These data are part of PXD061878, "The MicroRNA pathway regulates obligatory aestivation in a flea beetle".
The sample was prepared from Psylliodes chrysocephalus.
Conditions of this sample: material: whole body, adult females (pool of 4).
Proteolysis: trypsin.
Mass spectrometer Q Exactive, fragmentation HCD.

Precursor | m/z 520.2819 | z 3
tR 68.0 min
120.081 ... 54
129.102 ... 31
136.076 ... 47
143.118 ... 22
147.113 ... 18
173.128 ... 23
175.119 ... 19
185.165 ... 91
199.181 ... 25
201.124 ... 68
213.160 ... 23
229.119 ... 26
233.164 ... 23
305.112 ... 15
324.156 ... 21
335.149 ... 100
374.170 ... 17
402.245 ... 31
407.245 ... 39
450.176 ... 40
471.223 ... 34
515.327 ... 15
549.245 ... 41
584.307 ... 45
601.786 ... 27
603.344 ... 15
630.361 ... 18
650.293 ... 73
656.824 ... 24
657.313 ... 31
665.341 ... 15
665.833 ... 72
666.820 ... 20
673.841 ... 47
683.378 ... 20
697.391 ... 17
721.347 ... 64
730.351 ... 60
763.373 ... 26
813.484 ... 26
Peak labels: imm F 120.081, y1 175.119, a2 185.165, b2 213.160, int. PPE 324.156, y2 335.149, int. PEF 374.170, y3 450.176, int. PPEF 471.223, y4 549.245, int. PPEFI 584.307, y5 650.293, y11 2+ 673.841, b6 683.378, int. PPEFIL 697.391, y6 763.373
First choice: VIPPEFILTVDC(cam)R (99%)
Formula: C71H115N17O20S
Monoisotopic mass: 1557.8225 Da
Mass error: +0.9 ppm
Share of listed intensity explained: 47%
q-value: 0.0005
Taxon: Psylliodes chrysocephalus
Precursor neutral mass: 1557.824 Da
Residues whose order the peaks leave open: V1-I2, P3-F6